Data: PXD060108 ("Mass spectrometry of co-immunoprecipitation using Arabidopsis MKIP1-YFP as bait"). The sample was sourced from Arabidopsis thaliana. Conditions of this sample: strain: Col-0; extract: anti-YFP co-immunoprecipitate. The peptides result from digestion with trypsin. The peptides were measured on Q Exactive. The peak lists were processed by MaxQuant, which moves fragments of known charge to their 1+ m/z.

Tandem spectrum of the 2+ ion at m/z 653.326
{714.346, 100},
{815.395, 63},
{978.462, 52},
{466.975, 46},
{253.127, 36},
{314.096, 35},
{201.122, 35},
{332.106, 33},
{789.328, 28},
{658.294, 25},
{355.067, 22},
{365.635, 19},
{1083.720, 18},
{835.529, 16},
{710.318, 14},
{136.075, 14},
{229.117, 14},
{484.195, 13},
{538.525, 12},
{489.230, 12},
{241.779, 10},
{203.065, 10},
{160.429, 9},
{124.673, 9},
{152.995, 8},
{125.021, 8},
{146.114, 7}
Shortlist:
- EVVYTPGQQER [90%]
PTMs: none | Chemical formula: C56H88N16O20 | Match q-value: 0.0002 | Residues whose order the peaks leave open: E1-V2, P6-R11
Annotated peaks:
ion	m/z
immonium Y	136.075
a2	201.122
b2	229.117
y6	714.346
y7	815.395
y8	978.462